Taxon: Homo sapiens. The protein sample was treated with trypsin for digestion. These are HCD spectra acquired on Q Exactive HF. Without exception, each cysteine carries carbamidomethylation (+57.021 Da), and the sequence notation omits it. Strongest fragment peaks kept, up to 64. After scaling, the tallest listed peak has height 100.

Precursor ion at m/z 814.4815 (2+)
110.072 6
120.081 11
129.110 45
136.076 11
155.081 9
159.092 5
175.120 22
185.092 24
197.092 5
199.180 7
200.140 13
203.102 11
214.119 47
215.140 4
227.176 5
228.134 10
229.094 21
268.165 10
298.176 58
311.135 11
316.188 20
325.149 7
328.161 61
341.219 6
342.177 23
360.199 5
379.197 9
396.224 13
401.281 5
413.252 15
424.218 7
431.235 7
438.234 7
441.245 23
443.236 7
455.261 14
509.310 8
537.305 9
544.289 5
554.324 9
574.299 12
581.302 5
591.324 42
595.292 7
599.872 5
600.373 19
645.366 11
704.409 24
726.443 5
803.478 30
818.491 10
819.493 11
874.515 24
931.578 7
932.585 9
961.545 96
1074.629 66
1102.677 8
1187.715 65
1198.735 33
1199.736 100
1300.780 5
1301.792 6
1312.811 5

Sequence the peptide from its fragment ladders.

The uncharged mass of the precursor at m/z 814.4815 (2+) is 1626.948 Da.

The y-ion series, read from the C-terminus, with a start of 19.018 (water plus a proton):
y1 175.120: +156.102 = R
y ion 591.324: +416.204 = a gap of unknown composition
y ion 704.409: +113.085 = L/I
y ion 803.478: +99.069 = V
y ion 874.515: +71.037 = A
y ion 961.545: +87.030 = S
y ion 1074.629: +113.084 = L/I
y ion 1187.715: +113.086 = L/I
From the end of the y ladder to the whole peptide (MH+): 440.24 = a gap of unknown composition

Starting from a proton (1.007), the b series reads from the N-terminus:
b2 214.119: +213.112 = a gap consistent with G + R, or N + V
b3 328.161: +114.042 = N
b4 441.245: +113.084 = L/I
b5 554.324: +113.079 = L/I

Together the steps give [213.112 Da]NLLLSAVL[416.204 Da]R, with each open stretch written as its mass. Mass does not tell L from I, so L stands for either.

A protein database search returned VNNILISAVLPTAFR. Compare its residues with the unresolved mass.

213.112 = VN (calculated 213.111)
416.204 = PTAF (calculated 416.206)
Its calculated mass is 1626.946 Da, and the precursor gives 1626.948.

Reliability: 0.99
Interpreted peaks: F immonium (120.081) | y1 (175.120) | b2-NH3 (197.092) | int(IL-CO) (199.180) | int(NI-CO) (200.140) | b2 (214.119) | int(IL) (227.176) | int(NI) (228.134) | int(NN) (229.094) | b3-NH3 (311.135) | b3 (328.161) | int(NIL) (341.219) | int(NNI) (342.177) | a4 (413.252) | b4-NH3 (424.218) | b4 (441.245) | int(NNIL) (455.261) | b5-NH3 (537.305) | b5 (554.324) | y5-NH3 (574.299) | y5 (591.324) | y6 (704.409) | y7 (803.478) | y8 (874.515) | y9 (961.545) | y10 (1074.629) | y11 (1187.715)